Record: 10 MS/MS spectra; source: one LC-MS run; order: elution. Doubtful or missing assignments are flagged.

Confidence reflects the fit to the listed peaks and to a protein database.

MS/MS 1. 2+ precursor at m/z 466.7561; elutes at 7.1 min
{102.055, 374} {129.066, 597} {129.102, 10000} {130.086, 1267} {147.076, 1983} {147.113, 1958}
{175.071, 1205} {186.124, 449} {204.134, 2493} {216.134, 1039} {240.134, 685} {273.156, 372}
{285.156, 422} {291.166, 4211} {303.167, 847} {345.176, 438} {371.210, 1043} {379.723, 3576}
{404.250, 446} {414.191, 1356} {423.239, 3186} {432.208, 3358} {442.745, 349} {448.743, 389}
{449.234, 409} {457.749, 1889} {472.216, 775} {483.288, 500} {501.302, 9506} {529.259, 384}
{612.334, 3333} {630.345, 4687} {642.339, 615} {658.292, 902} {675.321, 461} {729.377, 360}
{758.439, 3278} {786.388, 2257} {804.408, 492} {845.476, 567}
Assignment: SSKEPISGK (99%)
Bond coverage: 8 of 8
Organism: Akkermansia muciniphila
Fragment matches: 129.102 [y1-H2O] | 501.302 [y5] | 630.345 [y6] | 291.166 [y3] | 379.723 [y7^2] | 432.208 [b4] | 612.334 [y6-H2O] | 758.439 [y7] | 423.239 [y8^2] | 204.134 [y2] | 147.076 [a2] | 147.113 [y1] | 457.749 [precursor-H2O^2] | 130.086 [y1-NH3] | 175.071 [b2] | 371.210 [y7-NH3^2] | 216.134 [int. SK] | 303.167 [b3] | 642.339 [b6] | 845.476 [y8] | 483.288 [y5-H2O] | 186.124 [y2-H2O] | 404.250 [y4] | 345.176 [int. SKE] | 285.156 [b3-H2O] | 529.259 [b5] | 102.055 [E immonium] | 273.156 [y3-H2O] | 729.377 [b7]

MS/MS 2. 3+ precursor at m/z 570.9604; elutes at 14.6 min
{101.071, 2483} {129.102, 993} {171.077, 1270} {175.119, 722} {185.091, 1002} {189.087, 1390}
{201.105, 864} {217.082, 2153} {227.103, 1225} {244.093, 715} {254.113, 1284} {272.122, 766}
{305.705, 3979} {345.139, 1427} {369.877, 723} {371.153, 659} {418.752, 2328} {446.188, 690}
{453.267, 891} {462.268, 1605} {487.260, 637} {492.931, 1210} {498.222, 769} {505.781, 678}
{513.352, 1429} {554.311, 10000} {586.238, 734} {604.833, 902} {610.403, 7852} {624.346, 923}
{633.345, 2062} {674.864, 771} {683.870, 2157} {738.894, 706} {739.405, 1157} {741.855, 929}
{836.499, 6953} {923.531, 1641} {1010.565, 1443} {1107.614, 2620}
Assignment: TDQTGTPSSPEPPKLR (99%)
Bond coverage: 11 of 15
Organism: Akkermansia muciniphila
Fragment matches: 554.311 [y10^2] | 610.403 [y5] | 836.499 [y7] | 305.705 [y5^2] | 1107.614 [y10] | 101.071 [Q immonium] | 418.752 [y7^2] | 683.870 [y13^2] | 217.082 [b2] | 633.345 [y12^2] | 923.531 [y8] | 462.268 [y8^2] | 1010.565 [y9] | 513.352 [y4] | 345.139 [b3] | 189.087 [a2] | 254.113 [int. PSS-H2O] | 227.103 [int. PE] | 185.091 [int. PS] | 624.346 [y12-H2O^2] | 604.833 [y11^2] | 453.267 [y8-H2O^2] | 674.864 [y13-H2O^2] | 498.222 [int. PSSPE] | 272.122 [int. PSS] | 175.119 [y1] | 244.093 [int. DQ] | 738.894 [y14-H2O^2] | 446.188 [b4] | 505.781 [y9^2]

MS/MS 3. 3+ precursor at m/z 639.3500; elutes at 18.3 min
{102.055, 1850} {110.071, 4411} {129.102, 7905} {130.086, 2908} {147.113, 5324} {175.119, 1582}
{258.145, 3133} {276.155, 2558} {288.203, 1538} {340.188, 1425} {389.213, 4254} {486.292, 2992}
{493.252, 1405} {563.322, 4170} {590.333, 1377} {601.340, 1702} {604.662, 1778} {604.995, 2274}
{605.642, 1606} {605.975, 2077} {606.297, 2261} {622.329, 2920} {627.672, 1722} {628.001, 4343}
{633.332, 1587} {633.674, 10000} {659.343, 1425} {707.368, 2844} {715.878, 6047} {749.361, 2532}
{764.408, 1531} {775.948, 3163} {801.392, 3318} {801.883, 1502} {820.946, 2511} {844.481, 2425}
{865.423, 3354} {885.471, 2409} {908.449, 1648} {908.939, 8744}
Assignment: NNHENKPVRDLLPLEK (90%)
Bond coverage: 7 of 15
Organism: Akkermansia muciniphila
Fragment matches: 633.674 [precursor-NH3^3] | 129.102 [y1-H2O] | 715.878 [b12^2] | 147.113 [y1] | 110.071 [H immonium] | 563.322 [y14^3] | 775.948 [y13^2] | 258.145 [y2-H2O] | 486.292 [y4] | 130.086 [y1-NH3] | 707.368 [b12-NH3^2] | 276.155 [y2] | 820.946 [b14^2] | 844.481 [y14^2] | 885.471 [b15^2] | 102.055 [E immonium] | 764.408 [b13^2] | 659.343 [b11^2] | 340.188 [int. PLE]

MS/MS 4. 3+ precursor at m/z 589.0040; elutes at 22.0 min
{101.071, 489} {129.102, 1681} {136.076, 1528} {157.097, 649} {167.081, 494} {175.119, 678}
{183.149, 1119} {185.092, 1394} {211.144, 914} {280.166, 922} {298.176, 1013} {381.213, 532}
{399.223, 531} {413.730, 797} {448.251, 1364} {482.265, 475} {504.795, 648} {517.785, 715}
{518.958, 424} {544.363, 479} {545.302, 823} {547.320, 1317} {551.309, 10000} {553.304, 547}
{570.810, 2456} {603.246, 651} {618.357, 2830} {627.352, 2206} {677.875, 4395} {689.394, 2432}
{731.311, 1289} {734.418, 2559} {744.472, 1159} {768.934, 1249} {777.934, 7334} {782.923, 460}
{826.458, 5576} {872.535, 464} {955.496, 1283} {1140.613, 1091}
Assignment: IPSLTLGKEHAAVSVSR (99%)
Bond coverage: 13 of 16
Organism: Akkermansia muciniphila
Fragment matches: 551.309 [y16^3] | 777.934 [y15^2] | 826.458 [y8] | 677.875 [y13^2] | 618.357 [y6] | 734.418 [y14^2] | 570.810 [y11^2] | 689.394 [y7] | 627.352 [y12^2] | 185.092 [int. PS] | 448.251 [y4] | 547.320 [y5] | 955.496 [y9] | 768.934 [y15-H2O^2] | 183.149 [a2] | 1140.613 [y11] | 298.176 [b3] | 280.166 [b3-H2O] | 211.144 [b2] | 413.730 [y8^2] | 175.119 [y1] | 157.097 [int. PS-CO] | 399.223 [int. PSLT] | 167.081 [int. PS-H2O] | 518.958 [y15^3]

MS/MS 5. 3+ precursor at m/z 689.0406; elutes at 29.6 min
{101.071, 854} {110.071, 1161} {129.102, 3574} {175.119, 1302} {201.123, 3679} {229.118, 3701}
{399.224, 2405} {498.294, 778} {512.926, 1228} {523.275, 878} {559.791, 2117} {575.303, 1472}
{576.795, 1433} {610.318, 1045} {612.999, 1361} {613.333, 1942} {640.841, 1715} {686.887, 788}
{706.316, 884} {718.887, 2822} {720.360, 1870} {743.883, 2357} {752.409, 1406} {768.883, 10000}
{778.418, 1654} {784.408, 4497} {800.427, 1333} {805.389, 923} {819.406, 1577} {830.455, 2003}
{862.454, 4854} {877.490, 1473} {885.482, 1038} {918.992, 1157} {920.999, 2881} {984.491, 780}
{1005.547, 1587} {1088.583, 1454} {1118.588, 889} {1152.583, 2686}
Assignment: DLIGVMGVKPIHVM[Oxidation]SPAER (90%)
Bond coverage: 10 of 18
Organism: Akkermansia muciniphila
Fragment matches: 862.454 [y16^2] | 784.408 [y14^2] | 229.118 [b2] | 201.123 [a2] | 718.887 [y13^2] | 1152.583 [y10] | 399.224 [b4] | 830.455 [y16-CH4SO^2] | 613.333 [y17^3 isotope] | 640.841 [y11^2] | 575.303 [y16^3] | 1088.583 [y10-CH4SO] | 576.795 [y10^2] | 752.409 [y14-CH4SO^2] | 612.999 [y17^3] | 175.119 [y1] | 110.071 [H immonium] | 918.992 [y17^2] | 805.389 [y7] | 706.316 [y6] | 686.887 [y13-CH4SO^2] | 498.294 [b5]

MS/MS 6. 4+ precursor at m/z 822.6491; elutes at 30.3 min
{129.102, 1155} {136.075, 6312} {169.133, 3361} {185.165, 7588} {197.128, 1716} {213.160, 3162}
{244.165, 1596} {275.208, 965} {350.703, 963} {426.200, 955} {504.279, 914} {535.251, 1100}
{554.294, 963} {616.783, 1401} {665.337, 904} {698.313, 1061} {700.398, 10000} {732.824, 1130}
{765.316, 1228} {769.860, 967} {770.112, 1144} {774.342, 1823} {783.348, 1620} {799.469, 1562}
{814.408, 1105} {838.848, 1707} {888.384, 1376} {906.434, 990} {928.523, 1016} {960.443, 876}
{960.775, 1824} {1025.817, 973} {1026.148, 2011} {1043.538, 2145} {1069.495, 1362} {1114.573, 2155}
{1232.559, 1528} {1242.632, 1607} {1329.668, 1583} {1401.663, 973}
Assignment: IVPVSGVEHAEYYYSTYSGAADEVPVNDKK (90%)
Bond coverage: 10 of 29
Organism: Akkermansia muciniphila
Fragment matches: 700.398 [y6] | 185.165 [a2] | 136.075 [Y immonium] | 169.133 [int. VP-CO] | 213.160 [b2] | 1114.573 [y10] | 1043.538 [y9] | 1026.148 [y28^3 isotope] | 960.775 [y26^3 isotope] | 197.128 [int. VP] | 1242.632 [y12] | 1329.668 [y13] | 799.469 [y7] | 129.102 [y1-H2O] | 1025.817 [y28^3] | 275.208 [y2] | 350.703 [y6^2] | 554.294 [int. PVNDK] | 426.200 [int. PVND] | 504.279 [y4] | 665.337 [y13^2] | 960.443 [y26^3]

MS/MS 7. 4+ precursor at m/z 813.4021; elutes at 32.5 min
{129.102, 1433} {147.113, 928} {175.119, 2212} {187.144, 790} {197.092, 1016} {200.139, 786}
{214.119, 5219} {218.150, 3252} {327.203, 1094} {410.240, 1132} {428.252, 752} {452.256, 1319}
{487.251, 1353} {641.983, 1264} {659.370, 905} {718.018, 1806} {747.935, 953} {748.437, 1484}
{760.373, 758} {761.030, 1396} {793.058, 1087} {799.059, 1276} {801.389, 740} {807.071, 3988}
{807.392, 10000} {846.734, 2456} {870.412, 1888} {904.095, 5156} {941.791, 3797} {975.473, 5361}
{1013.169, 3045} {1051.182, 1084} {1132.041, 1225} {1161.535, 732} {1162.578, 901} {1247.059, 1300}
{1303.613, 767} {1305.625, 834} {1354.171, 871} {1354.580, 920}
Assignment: VNLTITAGPERDTSFEVEEGSDFRIPGDAK (90%)
Bond coverage: 13 of 29
Organism: Akkermansia muciniphila
Fragment matches: 975.473 [y27^3] | 214.119 [b2] | 904.095 [y25^3] | 941.791 [y26^3] | 218.150 [y2] | 1013.169 [y28^3] | 846.734 [y23^3] | 870.412 [y24^3] | 129.102 [y1-H2O] | 487.251 [y5] | 452.256 [y8^2] | 410.240 [b4-H2O] | 327.203 [b3] | 1051.182 [y29^3] | 197.092 [b2-NH3] | 147.113 [y1] | 1162.578 [y11] | 200.139 [y2-H2O] | 760.373 [y14^2] | 428.252 [b4]

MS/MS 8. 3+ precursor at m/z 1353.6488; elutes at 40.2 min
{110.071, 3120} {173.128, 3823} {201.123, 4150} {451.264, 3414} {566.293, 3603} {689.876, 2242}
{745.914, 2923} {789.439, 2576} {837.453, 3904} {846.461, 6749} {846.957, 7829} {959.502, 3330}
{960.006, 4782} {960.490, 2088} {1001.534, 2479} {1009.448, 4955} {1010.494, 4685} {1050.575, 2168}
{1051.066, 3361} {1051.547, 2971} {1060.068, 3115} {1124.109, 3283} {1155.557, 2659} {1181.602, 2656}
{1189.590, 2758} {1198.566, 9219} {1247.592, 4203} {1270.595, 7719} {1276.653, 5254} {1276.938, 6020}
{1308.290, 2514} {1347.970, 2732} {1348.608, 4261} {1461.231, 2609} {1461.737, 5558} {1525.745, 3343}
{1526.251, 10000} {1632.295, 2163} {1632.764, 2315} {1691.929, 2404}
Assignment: SILHDAELRIQTLSNPETVQDKTDTDEPDSNEFSLT (90%)
Bond coverage: 9 of 35
Organism: Akkermansia muciniphila
Fragment matches: 1526.251 [b27^2 isotope] | 846.957 [b15^2 isotope] | 846.461 [b15^2] | 1461.737 [b26^2 isotope] | 1009.448 [y9] | 960.006 [b17^2 isotope] | 201.123 [b2] | 837.453 [b15-H2O^2] | 173.128 [a2] | 566.293 [b5] | 451.264 [b4] | 1051.066 [b19-NH3^2] | 1525.745 [b27^2] | 959.502 [b17^2] | 110.071 [H immonium] | 745.914 [b13^2] | 1347.970 [precursor-NH3^3] | 1461.231 [b26^2] | 789.439 [b14^2] | 1001.534 [b18-NH3^2] | 1691.929 [b15] | 1050.575 [b19-H2O^2]

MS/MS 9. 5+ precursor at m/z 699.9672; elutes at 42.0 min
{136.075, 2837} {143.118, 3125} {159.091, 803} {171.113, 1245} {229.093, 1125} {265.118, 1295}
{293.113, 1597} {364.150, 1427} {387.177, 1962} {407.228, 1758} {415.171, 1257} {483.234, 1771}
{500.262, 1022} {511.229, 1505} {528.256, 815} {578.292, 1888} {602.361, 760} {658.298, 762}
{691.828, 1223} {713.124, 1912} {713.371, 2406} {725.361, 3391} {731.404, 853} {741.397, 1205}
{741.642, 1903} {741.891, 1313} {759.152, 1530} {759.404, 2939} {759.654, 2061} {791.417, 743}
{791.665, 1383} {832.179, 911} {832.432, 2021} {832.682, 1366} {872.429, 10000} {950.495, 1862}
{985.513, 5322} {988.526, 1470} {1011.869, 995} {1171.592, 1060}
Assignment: AVYEALGWDVRQIDGHDIRAIESAVEAAKNAK (60%)
Fragment matches: 872.429 [b8-H2O] | 143.118 [a2] | 136.075 [Y immonium] | 950.495 [y26^3] | 407.228 [y8-NH3^2] | 364.150 [int. YEA] | 171.113 [b2] | 1011.869 [y28^3] | 731.404 [y7] | 159.091 [W immonium] | 602.361 [y6]
Likely co-fragmented peptide: GGNWLFFGNPYK (2+), giving 229.093 [b3] | 415.171 [b4] | 528.256 [b5] | 578.292 [y5] | 725.361 [y6] | 985.513 [y8] | 1171.592 [y9]

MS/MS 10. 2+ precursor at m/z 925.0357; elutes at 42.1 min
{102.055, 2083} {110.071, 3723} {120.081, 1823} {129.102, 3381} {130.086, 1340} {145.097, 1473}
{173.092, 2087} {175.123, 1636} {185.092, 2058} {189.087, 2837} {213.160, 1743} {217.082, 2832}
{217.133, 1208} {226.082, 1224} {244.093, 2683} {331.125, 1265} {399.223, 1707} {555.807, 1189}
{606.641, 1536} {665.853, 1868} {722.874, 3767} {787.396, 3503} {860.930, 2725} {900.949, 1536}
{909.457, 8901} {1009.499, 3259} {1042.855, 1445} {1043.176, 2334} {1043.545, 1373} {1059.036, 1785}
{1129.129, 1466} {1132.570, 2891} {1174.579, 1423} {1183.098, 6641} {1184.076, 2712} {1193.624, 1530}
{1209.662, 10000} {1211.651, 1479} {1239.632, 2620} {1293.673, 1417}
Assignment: VLIDAKPEGLLPEWLR (60%)
Fragment matches: 1209.662 [y10] | 102.055 [E immonium] | 213.160 [b2]

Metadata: This one is from Akkermansia muciniphila ATCC BAA-835. Cell pellets lysed by sonication in Tris buffer, proteins reduced, alkylated and trypsin digested; peptides analysed by nanoLC-MS/MS on an nLC1000 with an Orbitrap Exploris 480. The sample: strain: MucT (ATCC BAA-835); material: cells; medium: basal medium; treatment: vehicle control; time: 21 h. The protein sample was treated with trypsin for digestion. Setup: Orbitrap Exploris 480, HCD.